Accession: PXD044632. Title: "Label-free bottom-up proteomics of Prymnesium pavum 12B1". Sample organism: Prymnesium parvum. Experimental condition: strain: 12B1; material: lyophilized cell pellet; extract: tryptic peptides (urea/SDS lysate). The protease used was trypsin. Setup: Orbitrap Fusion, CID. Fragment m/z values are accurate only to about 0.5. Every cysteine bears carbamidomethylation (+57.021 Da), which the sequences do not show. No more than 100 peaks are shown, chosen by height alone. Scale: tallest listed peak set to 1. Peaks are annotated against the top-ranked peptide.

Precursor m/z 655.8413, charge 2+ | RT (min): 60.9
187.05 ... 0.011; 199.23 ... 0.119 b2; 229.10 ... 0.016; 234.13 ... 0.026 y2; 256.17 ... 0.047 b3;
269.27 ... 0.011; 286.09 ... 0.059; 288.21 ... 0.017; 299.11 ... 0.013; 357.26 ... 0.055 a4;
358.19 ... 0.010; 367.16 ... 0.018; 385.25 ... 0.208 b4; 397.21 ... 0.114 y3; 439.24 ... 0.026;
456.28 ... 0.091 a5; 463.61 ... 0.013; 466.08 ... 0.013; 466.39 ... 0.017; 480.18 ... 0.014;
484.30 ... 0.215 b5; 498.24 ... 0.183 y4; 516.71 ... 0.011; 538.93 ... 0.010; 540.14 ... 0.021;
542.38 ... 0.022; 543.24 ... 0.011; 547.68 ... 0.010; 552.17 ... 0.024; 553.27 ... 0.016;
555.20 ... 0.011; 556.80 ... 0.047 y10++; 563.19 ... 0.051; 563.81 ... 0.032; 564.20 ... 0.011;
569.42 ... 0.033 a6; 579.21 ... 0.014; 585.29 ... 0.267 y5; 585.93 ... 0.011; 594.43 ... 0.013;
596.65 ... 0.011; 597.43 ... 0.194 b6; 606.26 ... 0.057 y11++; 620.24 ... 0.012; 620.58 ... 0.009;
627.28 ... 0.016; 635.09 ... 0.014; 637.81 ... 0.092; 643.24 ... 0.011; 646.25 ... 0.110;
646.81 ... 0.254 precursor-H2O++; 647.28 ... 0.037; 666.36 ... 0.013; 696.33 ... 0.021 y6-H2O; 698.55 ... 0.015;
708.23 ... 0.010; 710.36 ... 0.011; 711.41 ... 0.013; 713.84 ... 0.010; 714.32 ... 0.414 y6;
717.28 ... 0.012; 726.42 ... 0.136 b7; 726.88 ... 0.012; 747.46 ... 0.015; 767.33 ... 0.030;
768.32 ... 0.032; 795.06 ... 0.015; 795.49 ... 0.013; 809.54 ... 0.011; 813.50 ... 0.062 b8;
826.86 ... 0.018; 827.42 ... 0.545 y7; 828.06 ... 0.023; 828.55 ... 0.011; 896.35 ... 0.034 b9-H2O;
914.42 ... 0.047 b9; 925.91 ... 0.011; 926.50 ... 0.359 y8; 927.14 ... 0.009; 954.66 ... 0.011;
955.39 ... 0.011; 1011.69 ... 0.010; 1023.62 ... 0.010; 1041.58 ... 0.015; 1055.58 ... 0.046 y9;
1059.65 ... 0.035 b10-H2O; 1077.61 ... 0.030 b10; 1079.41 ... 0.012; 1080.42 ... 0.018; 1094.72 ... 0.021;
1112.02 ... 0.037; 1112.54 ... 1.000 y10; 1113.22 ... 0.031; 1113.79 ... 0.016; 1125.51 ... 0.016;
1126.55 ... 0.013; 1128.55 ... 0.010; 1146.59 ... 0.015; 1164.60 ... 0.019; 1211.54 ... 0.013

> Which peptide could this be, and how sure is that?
{"VVGEVLESTYSK": "99%"}

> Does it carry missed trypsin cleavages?
No missed cleavages.

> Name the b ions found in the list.
b2, b3, b4, b5, b6, b7, b8, b9 and b10.